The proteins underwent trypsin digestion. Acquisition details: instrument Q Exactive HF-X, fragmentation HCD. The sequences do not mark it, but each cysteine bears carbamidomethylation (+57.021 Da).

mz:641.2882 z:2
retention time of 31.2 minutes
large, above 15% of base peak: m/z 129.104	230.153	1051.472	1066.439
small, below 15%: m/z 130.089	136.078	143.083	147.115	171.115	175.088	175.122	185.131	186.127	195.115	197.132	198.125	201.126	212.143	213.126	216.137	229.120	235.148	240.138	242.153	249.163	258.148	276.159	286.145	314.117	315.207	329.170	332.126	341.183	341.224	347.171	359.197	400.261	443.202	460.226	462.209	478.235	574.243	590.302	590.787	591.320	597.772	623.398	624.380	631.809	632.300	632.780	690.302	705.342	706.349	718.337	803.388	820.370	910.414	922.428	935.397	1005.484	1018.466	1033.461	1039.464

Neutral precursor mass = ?
1280.562 Da; that is (m/z − 1.00728) times 2.

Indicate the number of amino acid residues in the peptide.
Length: 11 residues.

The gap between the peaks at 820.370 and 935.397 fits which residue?
The match is aspartate (D): gap 115.027, residue mass 115.027.

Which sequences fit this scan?
SKMDDN[+0.9840]GWTAR, confident

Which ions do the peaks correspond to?
175.122 = y1, 198.125 = b2-H2O, 216.137 = b2, 329.170 = b3-H2O, 462.209 = b4, 597.772 = y10 2+, 632.780 = parent-NH3 2+, 705.342 = y6, 820.370 = y7, 935.397 = y8, 1066.439 = y9

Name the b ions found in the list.
b2 and b4.